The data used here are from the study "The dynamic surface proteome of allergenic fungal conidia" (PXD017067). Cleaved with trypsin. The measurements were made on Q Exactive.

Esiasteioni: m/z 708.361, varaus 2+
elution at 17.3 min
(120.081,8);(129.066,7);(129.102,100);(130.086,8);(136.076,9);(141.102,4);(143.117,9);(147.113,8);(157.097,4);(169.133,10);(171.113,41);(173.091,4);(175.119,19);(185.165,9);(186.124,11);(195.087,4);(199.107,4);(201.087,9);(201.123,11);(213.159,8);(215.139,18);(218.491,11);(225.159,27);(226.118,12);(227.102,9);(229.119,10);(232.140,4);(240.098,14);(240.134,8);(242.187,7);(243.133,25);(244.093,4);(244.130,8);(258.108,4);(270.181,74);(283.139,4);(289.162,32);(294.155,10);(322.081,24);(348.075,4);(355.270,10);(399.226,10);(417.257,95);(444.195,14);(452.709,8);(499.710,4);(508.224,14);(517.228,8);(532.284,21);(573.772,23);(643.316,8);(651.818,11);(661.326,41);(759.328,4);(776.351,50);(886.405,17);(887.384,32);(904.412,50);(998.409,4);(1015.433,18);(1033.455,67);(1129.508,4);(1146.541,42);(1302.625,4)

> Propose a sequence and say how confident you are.
1. IGVLEQDEDKGGR (prob. 0.99)

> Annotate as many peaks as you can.
129.102 GV-28 internal, 417.257 y4, 270.181 b3, 1033.455 y9, 904.412 y8, 776.351 y7, 1146.541 y10, 171.113 b2, 661.326 y6, 289.162 y3, 887.384 y8-17, 243.133 LE internal, 573.772 y10^2, 532.284 y5, 175.119 y1, 215.139 LE-28 internal, 886.405 y8-18, 240.098 EQ-18 internal, 444.195 y8-17^2, 508.224 y9-18^2, 651.818 y12^2, 186.124 KG internal, 399.226 GVLE internal, 185.165 VL-28 internal, 143.117 a2, 213.159 VL internal, 517.228 y9^2, 643.316 y6-18, 244.130 DK internal, 452.709 y8^2, 242.187 a3, 258.108 EQ internal, 157.097 GV internal, 232.140 y2, 1129.508 y10-17, 1302.625 y12, 244.093 QD internal, 759.328 y7-17

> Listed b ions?
b2 and b3.

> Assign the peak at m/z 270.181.
The ion b3 accounts for m/z 270.181: the first 3 residues (IGV), charge 1+.

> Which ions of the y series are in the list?
y1, y2, y3, y4, y5, y6, y7, y8, y9, y10 and y12.

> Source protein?
40S ribosomal protein S19 (AA0117_g7417, A0A4Q4NC82, Alternaria alternata), residues 110 to 122 (not unique: other genes encoding it, 1).